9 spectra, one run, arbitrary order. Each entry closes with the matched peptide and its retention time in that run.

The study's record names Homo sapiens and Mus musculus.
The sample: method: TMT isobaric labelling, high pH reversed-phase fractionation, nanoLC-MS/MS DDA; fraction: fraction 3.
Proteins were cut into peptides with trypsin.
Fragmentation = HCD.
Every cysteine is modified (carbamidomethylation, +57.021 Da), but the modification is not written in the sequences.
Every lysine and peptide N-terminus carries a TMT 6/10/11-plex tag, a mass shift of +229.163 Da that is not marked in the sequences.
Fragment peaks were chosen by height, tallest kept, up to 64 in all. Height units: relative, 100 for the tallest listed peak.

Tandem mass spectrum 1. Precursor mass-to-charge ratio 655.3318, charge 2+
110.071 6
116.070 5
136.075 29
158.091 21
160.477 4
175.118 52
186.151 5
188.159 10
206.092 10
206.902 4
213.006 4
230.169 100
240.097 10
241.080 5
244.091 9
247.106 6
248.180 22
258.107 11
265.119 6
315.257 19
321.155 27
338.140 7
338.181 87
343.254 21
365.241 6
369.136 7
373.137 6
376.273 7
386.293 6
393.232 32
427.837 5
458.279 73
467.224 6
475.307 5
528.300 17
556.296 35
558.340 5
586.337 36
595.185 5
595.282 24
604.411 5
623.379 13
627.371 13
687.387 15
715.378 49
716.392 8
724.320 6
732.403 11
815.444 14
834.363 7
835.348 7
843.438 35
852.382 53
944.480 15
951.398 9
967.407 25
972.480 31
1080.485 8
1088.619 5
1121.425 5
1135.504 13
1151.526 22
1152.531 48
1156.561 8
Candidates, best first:
1. LDQEQEYR (high)
Fragment matches: 136.075 imm. Y | 158.091 y1-17 | 175.118 y1 | 230.169 whole tag | 240.097 internal QE-18 | 244.091 internal DQ | 258.107 internal QE | 315.257 a1 | 321.155 y2-17 | 338.181 y2 | 343.254 b1 | 373.137 internal DQE | 458.279 b2 | 467.224 y3 | 558.340 a3 | 586.337 b3 | 595.282 y4 | 687.387 a4 | 715.378 b4 | 724.320 y5 | 815.444 a5 | 834.363 y6-18 | 835.348 y6-17 | 843.438 b5 | 852.382 y6 | 944.480 a6 | 967.407 y7 | 972.480 b6
RT: 27.8 min

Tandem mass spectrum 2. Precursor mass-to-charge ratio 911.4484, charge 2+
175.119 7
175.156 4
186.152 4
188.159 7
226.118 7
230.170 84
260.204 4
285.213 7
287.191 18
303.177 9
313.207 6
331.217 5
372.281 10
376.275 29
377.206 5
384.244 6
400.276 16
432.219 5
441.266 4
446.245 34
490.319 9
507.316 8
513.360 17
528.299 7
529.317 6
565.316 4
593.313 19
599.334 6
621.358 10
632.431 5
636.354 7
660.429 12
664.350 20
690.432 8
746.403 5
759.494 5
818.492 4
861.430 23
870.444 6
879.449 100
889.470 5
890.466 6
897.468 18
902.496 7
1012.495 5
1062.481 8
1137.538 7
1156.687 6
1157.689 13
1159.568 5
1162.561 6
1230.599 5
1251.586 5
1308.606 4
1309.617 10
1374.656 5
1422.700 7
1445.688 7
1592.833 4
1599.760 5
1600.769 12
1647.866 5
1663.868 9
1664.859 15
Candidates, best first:
1. M[Oxidation]AGSAFDFENMK (high)
Fragment matches: 230.170 whole tag | 376.275 y1 | 377.206 b1 | 384.244 b2-64 | 441.266 b3-64 | 507.316 y2 | 528.299 b4-64 | 599.334 b5-64 | 621.358 y3 | 746.403 b6-64 | 861.430 b7-64 | 879.449 p-64^2+ | 897.468 y5 | 1012.495 y6 | 1137.538 b9-64 | 1159.568 y7 | 1230.599 y8 | 1251.586 b10-64 | 1374.656 y10 | 1445.688 y11
Probable co-eluting peptide: TDFAPQLQSLNK (2+, m/z 910.52): 446.245 b2 | 490.319 y2 | 593.313 b3 | 664.350 b4 | 690.432 y4 | 818.492 y5 | 1156.687 y8
RT: 66.1 min

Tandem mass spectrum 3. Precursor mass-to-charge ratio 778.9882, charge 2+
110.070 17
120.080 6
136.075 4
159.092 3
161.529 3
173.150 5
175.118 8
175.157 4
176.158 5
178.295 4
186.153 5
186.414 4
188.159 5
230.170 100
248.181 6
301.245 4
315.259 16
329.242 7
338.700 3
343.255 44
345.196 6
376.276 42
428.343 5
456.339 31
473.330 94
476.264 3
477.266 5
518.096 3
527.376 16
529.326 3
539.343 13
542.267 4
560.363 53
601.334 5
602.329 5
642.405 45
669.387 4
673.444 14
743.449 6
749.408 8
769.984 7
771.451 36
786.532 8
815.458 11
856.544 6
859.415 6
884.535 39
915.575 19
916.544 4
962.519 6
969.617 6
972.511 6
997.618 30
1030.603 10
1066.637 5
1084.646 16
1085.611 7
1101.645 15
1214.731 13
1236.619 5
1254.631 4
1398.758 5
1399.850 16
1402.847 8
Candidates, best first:
1. LLADELISPK (high)
Fragment matches: 230.170 whole tag | 315.259 a1 | 343.255 b1 | 376.276 y1 | 428.343 a2 | 456.339 b2 | 473.330 y2 | 527.376 b3 | 560.363 y3 | 642.405 b4 | 673.444 y4 | 743.449 a5 | 769.984 p-18^2+ | 771.451 b5 | 786.532 y5 | 856.544 a6 | 884.535 b6 | 915.575 y6 | 969.617 a7 | 997.618 b7 | 1030.603 y7 | 1066.637 b8-18 | 1084.646 b8 | 1101.645 y8 | 1214.731 y9
RT: 81.3 min

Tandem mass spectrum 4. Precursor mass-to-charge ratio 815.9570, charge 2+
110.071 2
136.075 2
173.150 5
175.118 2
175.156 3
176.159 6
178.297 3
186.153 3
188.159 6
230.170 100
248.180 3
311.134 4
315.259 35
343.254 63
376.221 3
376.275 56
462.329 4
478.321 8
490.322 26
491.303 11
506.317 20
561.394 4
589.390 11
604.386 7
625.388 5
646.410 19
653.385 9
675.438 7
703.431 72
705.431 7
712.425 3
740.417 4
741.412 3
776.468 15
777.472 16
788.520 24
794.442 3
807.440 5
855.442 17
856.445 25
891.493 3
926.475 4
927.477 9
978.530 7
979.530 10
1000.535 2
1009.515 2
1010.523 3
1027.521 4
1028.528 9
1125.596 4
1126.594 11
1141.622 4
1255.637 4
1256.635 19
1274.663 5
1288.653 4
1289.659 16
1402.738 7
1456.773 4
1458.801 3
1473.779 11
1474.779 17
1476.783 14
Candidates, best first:
1. LYFSDATLDK (high)
Fragment matches: 136.075 imm. Y | 230.170 whole tag | 315.259 a1 | 343.254 b1 | 376.275 y1 | 478.321 a2 | 491.303 y2 | 506.317 b2 | 604.386 y3 | 625.388 a3 | 653.385 b3 | 705.431 y4 | 712.425 a4 | 740.417 b4 | 776.468 y5 | 807.440 p-17^2+ | 855.442 b5 | 891.493 y6 | 926.475 b6 | 978.530 y7 | 1009.515 b7-18 | 1010.523 b7-18 isotope | 1027.521 b7 | 1125.596 y8 | 1255.637 b9 | 1288.653 y9
RT: 72.3 min

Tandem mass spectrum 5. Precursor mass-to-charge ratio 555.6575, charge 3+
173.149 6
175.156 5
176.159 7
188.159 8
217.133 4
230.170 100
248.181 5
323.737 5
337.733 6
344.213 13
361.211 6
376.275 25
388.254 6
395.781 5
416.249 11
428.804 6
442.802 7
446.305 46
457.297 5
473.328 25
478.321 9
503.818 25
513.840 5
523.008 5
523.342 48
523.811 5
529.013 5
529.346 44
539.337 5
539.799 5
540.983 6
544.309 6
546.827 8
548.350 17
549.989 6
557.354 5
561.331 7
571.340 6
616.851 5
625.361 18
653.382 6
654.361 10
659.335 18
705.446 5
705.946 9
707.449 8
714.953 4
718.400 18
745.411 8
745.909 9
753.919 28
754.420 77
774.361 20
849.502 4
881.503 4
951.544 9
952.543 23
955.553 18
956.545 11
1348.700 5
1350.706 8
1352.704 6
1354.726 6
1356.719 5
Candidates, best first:
1. WQDDTGKK (high)
Fragment matches: 230.170 whole tag | 376.275 y1 | 388.254 a1 | 395.781 y3^2+ | 416.249 b1 | 446.305 y4^2+ | 503.818 y5^2+ | 544.309 b2 | 561.331 y6^2+ | 616.851 y7-17^2+ | 625.361 y7^2+ | 659.335 b3 | 774.361 b4
RT: 34.7 min

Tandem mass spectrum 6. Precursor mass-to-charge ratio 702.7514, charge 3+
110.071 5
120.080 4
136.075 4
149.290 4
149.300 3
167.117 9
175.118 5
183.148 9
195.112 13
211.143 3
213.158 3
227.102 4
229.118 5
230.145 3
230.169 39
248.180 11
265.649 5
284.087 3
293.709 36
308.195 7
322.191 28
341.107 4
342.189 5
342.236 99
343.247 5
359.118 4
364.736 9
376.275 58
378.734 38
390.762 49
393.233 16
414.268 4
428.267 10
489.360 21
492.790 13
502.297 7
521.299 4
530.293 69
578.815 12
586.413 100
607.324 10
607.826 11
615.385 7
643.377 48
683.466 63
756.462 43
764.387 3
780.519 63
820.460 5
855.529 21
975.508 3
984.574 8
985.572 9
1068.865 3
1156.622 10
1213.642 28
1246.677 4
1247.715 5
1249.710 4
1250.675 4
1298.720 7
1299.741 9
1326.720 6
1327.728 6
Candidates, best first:
1. YHILVEGDGIPPPIK (high)
Fragment matches: 110.071 imm. H | 136.075 imm. Y | 167.117 internal PP-28 | 183.148 internal IP-28 | 195.112 internal PP | 211.143 internal IP | 213.158 internal LV | 229.118 internal VE | 230.169 whole tag | 265.649 b2^2+ | 293.709 y3^2+ | 308.195 internal IPP | 322.191 b3^2+ | 342.236 y4^2+ | 359.118 internal EGDG | 376.275 y1 | 378.734 b4^2+ | 390.762 y5^2+ | 393.233 b1 | 428.267 b5^2+ | 489.360 y2 | 492.790 b6^2+ | 502.297 a2 | 521.299 b7^2+ | 530.293 b2 | 578.815 b8^2+ | 586.413 y3 | 607.324 b9^2+ | 607.826 b9^2+ isotope | 615.385 a3 | 643.377 b3 | 683.466 y4 | 756.462 b4 | 780.519 y5 | 855.529 b5 | 984.574 b6 | 985.572 b6 isotope | 1156.622 b8 | 1213.642 b9 | 1326.720 b10 | 1327.728 b10 isotope
RT: 70.1 min

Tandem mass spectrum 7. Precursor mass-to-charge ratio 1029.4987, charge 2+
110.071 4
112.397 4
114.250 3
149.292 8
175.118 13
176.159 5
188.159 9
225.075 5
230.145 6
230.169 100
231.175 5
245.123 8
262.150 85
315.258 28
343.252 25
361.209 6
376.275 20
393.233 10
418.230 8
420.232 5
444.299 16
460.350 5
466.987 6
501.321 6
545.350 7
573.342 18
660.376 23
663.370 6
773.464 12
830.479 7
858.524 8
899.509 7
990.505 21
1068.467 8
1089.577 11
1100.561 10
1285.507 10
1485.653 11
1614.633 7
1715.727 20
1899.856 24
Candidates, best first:
1. ITESIGCVMTGMTADSR (high)
Fragment matches: 175.118 y1 | 230.169 whole tag | 231.175 whole tag isotope | 245.123 y2-17 | 262.150 y2 | 315.258 a1 | 343.252 b1 | 444.299 b2 | 545.350 a3 | 573.342 b3 | 660.376 b4 | 773.464 b5 | 830.479 b6 | 990.505 b7 | 1068.467 y10 | 1089.577 b8 | 1485.653 y14 | 1715.727 y16
RT: 80.7 min

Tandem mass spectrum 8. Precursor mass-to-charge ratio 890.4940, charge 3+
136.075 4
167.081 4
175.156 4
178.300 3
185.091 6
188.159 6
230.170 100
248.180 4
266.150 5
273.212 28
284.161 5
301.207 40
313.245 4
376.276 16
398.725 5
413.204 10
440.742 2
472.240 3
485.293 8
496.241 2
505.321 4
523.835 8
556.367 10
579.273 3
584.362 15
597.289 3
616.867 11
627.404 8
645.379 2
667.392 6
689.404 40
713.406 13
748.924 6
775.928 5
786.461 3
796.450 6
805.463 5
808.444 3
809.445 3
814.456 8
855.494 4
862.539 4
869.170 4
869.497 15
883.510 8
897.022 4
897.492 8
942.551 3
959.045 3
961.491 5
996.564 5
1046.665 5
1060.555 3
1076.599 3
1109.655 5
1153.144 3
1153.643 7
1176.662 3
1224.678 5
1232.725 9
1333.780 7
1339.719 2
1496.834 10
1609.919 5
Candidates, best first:
1. APSVETM[Oxidation]VLYTGEKPSEK (high)
Fragment matches: 136.075 imm. Y | 167.081 internal PS-18 | 185.091 internal PS | 230.170 whole tag | 266.150 internal PSV-18 | 273.212 a1 | 284.161 internal PSV | 301.207 b1 | 376.276 y1 | 413.204 internal PSVE | 485.293 b3 | 505.321 y2 | 523.835 y5^2+ | 556.367 a4 | 584.362 b4 | 616.867 y7^2+ | 645.379 internal TGEK | 667.392 y8^2+ | 689.404 y4 | 713.406 b5 | 748.924 y9^2+ | 786.461 a6 | 796.450 b6-18 | 805.463 y10^2+ | 814.456 b6 | 897.492 b7-64 | 961.491 b7 | 996.564 b8-64 | 1046.665 y5 | 1060.555 b8 | 1232.725 y7 | 1333.780 y8 | 1496.834 y9 | 1609.919 y10
RT: 56.2 min

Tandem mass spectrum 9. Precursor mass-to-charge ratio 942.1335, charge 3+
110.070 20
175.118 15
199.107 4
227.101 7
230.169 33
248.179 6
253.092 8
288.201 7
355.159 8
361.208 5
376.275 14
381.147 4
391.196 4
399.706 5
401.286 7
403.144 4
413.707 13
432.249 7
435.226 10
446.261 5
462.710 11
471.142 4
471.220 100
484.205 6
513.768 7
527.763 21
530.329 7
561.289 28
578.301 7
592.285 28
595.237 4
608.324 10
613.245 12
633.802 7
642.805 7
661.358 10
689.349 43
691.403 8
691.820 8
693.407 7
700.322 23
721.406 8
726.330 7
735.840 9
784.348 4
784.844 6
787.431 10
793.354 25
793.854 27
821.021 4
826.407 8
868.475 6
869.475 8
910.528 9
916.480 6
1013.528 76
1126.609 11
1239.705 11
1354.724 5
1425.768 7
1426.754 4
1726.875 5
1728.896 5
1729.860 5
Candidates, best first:
1. MAEQHDLETDADLLPEQEEIIR (high)
Fragment matches: 110.070 imm. H | 175.118 y1 | 199.107 internal PE-28 | 227.101 internal PE | 230.169 whole tag | 253.092 internal HD | 288.201 y2 | 355.159 internal PEQ | 361.208 b1 | 401.286 y3 | 403.144 internal TDAD | 413.707 b5^2+ | 432.249 b2 | 462.710 b6-17^2+ | 471.220 b6^2+ | 484.205 internal PEQE | 527.763 b7^2+ | 530.329 y4 | 561.289 b3 | 592.285 b8^2+ | 613.245 internal PEQEE | 633.802 b9-18^2+ | 642.805 b9^2+ | 661.358 a4 | 689.349 b4 | 700.322 b10^2+ | 726.330 internal PEQEEI | 735.840 b11^2+ | 784.348 b12-18^2+ | 784.844 b12-17^2+ | 787.431 y6 | 793.354 b12^2+ | 793.854 b12^2+ isotope | 826.407 b5 | 916.480 y7 | 1013.528 y8 | 1126.609 y9 | 1239.705 y10 | 1354.724 y11 | 1425.768 y12
RT: 70.7 min